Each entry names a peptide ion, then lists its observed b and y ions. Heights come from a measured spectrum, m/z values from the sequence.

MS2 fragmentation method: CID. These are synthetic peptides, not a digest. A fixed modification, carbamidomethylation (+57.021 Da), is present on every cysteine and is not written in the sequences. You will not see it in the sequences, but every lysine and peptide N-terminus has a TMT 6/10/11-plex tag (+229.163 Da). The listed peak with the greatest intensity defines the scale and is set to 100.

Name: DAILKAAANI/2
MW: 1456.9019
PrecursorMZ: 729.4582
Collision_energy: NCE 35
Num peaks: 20
345.197 10 b1
388.219 2 y4
416.234 7 b2
500.334 22 b5^2
521.845 3 y8^2
529.318 10 b3
535.852 24 b6^2
557.363 5 y9^2
571.371 48 b7^2
606.889 43 b8^2
642.402 7 b4
663.911 100 b9^2
816.514 8 y6
929.598 11 y7
999.660 2 b5
1042.682 4 y8
1070.697 2 b6
1113.719 8 y9
1141.734 1 b7
1212.772 1 b8

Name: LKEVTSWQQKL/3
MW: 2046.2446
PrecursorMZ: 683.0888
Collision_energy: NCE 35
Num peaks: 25
343.254 5 b1
350.760 8 b2^2
415.281 90 b3^2
464.815 63 b4^2
489.360 43 y2
515.339 35 b5^2
558.855 47 b6^2
617.418 63 y3
651.895 30 b7^2
674.377 5 y9^2
700.512 3 b2
715.924 100 b8^2
745.477 50 y4
779.953 55 b9^2
829.555 8 b3
853.006 25 y10^2
928.623 15 b4
931.556 25 y5
1018.588 25 y6
1029.671 10 b5
1116.703 10 b6
1119.636 25 y7
1218.704 10 y8
1302.782 5 b7
1430.841 3 b8

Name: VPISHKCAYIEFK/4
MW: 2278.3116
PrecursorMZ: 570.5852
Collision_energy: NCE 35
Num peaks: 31
262.176 1 y2^2
329.239 3 b1
374.246 6 b6^3
376.276 20 y1
382.237 3 b5^2
383.239 2 y4^2
427.590 19 b7^3
451.269 49 b8^3
500.289 4 y6^2
506.291 100 y8^3
523.344 30 y2
539.375 7 b3
543.318 47 b10^3
551.978 64 y9^3
560.866 10 b6^2
580.305 2 y7^2
586.332 56 b11^3
618.683 1 y11^3
626.407 7 b4
635.355 6 b12^3
640.881 2 b7^2
651.034 3 y12^3
652.387 30 y3
676.400 7 b8^2
757.931 13 b9^2
758.934 10 y8^2
765.471 15 y4
814.473 6 b10^2
827.463 2 y9^2
878.995 4 b11^2
928.534 6 y5

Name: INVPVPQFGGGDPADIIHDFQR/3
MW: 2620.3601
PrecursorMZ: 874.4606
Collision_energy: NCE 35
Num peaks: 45
303.178 1 y2
343.254 2 b1
351.670 4 y5^2
408.212 2 y6^2
450.246 14 y3
457.297 5 b2
464.754 5 y7^2
522.267 7 y8^2
556.366 21 b3
557.786 6 y9^2
565.273 17 y4
606.312 2 y10^2
653.418 4 b4
663.826 5 y11^2
702.332 35 y5
720.847 6 y13^2
749.358 10 y14^2
752.487 100 b5
815.416 24 y6
822.892 16 y15^2
849.540 2 b6
928.500 12 y7
935.448 51 y17^2
977.598 14 b7
984.982 7 y18^2
1029.055 11 b18^2
1043.527 7 y8
1086.568 13 b19^2
1114.564 5 y9
1124.667 9 b8
1140.064 4 y21^2
1160.102 4 b20^2
1181.688 4 b9
1211.617 30 y10
1224.131 1 b21^2
1238.709 3 b10
1295.731 2 b11
1326.644 3 y11
1383.665 3 y12
1410.758 41 b12
1440.687 3 y13
1497.708 7 y14
1644.776 3 y15
1693.875 3 b15
1869.888 2 y17

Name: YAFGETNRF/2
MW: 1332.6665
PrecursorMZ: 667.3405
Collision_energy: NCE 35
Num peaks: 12
393.234 37 b1
436.230 16 y3
464.271 42 b2
537.278 63 y4
584.801 79 b8^2
611.339 42 b3
723.342 32 y6
797.403 100 b5
870.410 42 y7
898.451 26 b6
941.448 68 y8
1012.494 21 b7

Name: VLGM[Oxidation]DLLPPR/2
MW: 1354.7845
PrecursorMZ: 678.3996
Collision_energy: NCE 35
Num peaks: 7
329.239 1 b1
369.224 2 y3
595.393 6 y5
646.380 100 b4
761.406 3 b5
987.575 3 b7
1027.560 1 y9

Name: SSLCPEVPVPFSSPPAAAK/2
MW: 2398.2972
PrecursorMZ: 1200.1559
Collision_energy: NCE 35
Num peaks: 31
376.276 11 y1
404.234 5 b2
447.313 8 y2
517.318 11 b3
518.350 12 y3
589.387 4 y4
601.343 1 y10^2
650.877 2 y11^2
677.349 47 b4
686.440 10 y5
699.403 2 y12^2
774.402 1 b5
783.493 69 y6
861.985 2 y15^2
870.525 14 y7
903.444 49 b6
942.000 2 y16^2
957.557 14 y8
1002.513 100 b7
1099.566 10 b8
1104.625 2 y9
1201.678 2 y10
1300.746 2 y11
1397.799 60 y12
1442.755 3 b11
1496.867 7 y13
1529.787 4 b12
1616.819 8 b13
1722.963 16 y15
1881.962 2 b16
1882.993 4 y16

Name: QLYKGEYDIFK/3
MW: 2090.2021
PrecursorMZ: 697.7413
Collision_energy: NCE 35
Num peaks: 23
358.229 13 b1
376.231 2 y4^2
376.276 15 y1
471.313 8 b2
496.321 13 b4^2
522.284 2 y6^2
523.344 23 y2
524.831 7 b5^2
634.376 6 b3
636.428 62 y3
670.884 16 b7^2
728.398 100 b8^2
729.424 67 y8^2
751.455 12 y4
784.940 16 b9^2
810.956 12 y9^2
858.474 9 b10^2
867.498 23 y10^2
914.518 16 y5
991.634 1 b4
1043.561 2 y6
1100.583 7 y7
1455.788 2 b8